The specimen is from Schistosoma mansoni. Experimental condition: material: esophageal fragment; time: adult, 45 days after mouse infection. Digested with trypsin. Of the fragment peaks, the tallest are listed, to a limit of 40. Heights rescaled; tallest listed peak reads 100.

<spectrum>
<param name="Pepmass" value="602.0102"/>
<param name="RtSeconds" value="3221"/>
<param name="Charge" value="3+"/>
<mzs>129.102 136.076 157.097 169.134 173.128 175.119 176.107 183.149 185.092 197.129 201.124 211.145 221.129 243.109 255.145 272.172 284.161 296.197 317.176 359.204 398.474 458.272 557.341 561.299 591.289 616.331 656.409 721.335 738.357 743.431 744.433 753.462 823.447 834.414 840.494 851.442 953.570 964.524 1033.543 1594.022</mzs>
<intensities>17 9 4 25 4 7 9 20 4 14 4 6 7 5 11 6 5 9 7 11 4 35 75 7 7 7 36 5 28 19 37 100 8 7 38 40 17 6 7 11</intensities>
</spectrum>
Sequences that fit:
  KYNQGFILSPVVVSPR (confidence 0.99)
Modifications: none
Calculated monoisotopic mass: 1803.0043 Da
Error: +2.5 ppm
Matched intensity: 79%
Backbone bonds with an ion: 11 of 15
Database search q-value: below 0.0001
Organism: Schistosoma mansoni
Ion assignments: 753.462 y7, 557.341 y5, 851.442 b7, 840.494 y8, 656.409 y6, 458.272 y4, 738.357 b6, 169.134 internal-PV-28, 953.570 y9, 197.129 internal-PV, 255.145 y2-17, 359.204 y3, 136.076 immonium Y, 296.197 internal-PVV, 823.447 a7, 591.289 b5, 1033.543 b9-18, 221.129 y4-17^2, 175.119 y1, 834.414 b7-17, 964.524 b8, 272.172 y2, 243.109 internal-NQ, 284.161 internal-SPV, 721.335 b6-17, 185.092 internal-SP, 173.128 internal-LS-28, 157.097 internal-SP-28, 201.124 internal-LS